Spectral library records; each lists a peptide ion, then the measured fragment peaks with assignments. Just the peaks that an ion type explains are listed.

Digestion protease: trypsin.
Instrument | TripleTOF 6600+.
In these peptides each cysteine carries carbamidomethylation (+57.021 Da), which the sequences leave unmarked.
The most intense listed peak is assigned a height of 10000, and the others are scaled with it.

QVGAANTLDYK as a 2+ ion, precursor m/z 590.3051
136.079|1109 <immonium Y>
147.111|1109 <y1>
200.141|2218 <a2>
215.141|739 <internal TL>
228.136|1847 <b2>
310.178|2956 <y2>
339.173|2484 <b4-NH3>
476.740|739 <y9²⁺>
581.307|8859 <prec-H2O²⁺>
625.295|1109 <b7-NH3>
639.338|739 <y5>
736.349|739 <y6-NH3>
807.391|1109 <y7-NH3>
824.419|3326 <y7>
852.422|1847 <b9-H2O>
895.466|369 <y8>
934.460|740 <y9-H2O>
952.479|10000 <y9>
1051.549|369 <y10>
Confidence: secure

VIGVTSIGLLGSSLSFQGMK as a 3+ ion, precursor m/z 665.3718
147.113|1675 <y1>
185.165|7051 <a2>
213.160|3899 <b2>
258.143|1675 <internal GVT>
335.171|1996 <y3>
452.283|1117 <b5-H2O>
463.233|2793 <y4>
539.316|1675 <b6-H2O>
610.307|3113 <y5>
697.338|10000 <y6>
727.432|3909 <b8>
810.432|4468 <y7>
822.510|1675 <b9-H2O>
840.505|2793 <b9>
897.446|2234 <y8>
984.494|2234 <y9>
1023.493|3350 <y10-H2O>
1041.500|8931 <y10>
1136.597|1117 <y11-H2O>
1324.675|1117 <y13>
Confidence: secure